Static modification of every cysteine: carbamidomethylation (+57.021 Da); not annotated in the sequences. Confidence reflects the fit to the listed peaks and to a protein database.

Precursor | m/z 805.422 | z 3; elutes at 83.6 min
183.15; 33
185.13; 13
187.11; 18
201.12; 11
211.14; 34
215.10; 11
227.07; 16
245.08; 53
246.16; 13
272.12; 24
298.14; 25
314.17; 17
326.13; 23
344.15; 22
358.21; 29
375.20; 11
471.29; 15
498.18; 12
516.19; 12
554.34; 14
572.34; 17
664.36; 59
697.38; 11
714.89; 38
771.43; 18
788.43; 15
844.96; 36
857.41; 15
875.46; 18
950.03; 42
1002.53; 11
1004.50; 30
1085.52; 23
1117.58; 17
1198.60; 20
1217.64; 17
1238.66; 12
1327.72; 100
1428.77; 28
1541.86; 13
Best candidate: EDVGDPLFLTPLIESGKIDEAR [99%]
Molecular formula: C107H172N26O37
Calculated mass: 2413.2377 Da
Matched intensity: 80%
Bond coverage: 13 of 21
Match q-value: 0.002
Measured neutral mass: 2413.244 Da
Cleavage: one end was not made by the enzyme
Order not shown by the fragments: E1-D2, G4-D5, P6-L7, P11-L12, G16-D19, A21-R22
Matched peaks: int(PL-28) 183.15, int(DV-28) 187.11, int(PL) 211.14, int(DV) 215.10, b2-18 227.07, b2 245.08, y2 246.16, int(DVG) 272.12, b3-18 326.13, b3 344.15, int(PLF) 358.21, y3 375.20, int(PLFL) 471.29, b5-18 498.18, b5 516.19, int(PLFLT) 572.34, y12(2+) 664.36, y13(2+) 714.89, y14(2+) 771.43, y7 788.43, y15(2+) 844.96, y8 875.46, y17(2+) 950.03, y9 1004.50, y10 1117.58, y12 1327.72, y13 1428.77, y14 1541.86

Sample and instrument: The sample analysed here came from Nasonia vitripennis. Proteolysis: trypsin. Instrument of acquisition: Q Exactive HF.